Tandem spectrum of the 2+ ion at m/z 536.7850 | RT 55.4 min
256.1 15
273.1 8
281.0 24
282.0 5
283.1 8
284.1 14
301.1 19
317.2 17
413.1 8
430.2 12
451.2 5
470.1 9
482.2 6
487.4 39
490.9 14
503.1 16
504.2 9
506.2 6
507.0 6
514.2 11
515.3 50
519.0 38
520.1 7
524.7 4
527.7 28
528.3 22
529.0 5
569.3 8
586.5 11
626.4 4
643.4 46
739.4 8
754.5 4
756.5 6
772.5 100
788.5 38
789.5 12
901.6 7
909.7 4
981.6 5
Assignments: 317.2 is y3 | 487.4 is y5 | 586.5 is y6 | 643.4 is y7 | 772.5 is y8 | 901.6 is y9 | 451.2 is y9(2+) | 301.1 is b2 | 430.2 is b3 | 756.5 is b7 | 754.5 is y8-H2O | 283.1 is b2-H2O | 284.1 is b2-NH3 | 413.1 is b3-NH3 | 470.1 is b4-NH3 | 569.3 is b5-NH3 | 739.4 is b7-NH3 | 273.1 is a2 | 527.7 is p-H2O(2+)
Hits: {"[+57.0215]-NEEGVGIGIK": "likely, 65%", "anything else": "unlikely, 35%"}

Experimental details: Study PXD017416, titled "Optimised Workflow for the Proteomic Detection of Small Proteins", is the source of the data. Species: Bacillus subtilis subsp. subtilis str. 168. Sample details: strain: 168 trp+; material: cells; extract: Lys-C digest; method: LTQ Orbitrap Elite, CID. Tandem mass spectra were obtained by CID. Expect fragment mass errors of up to 0.5 m/z.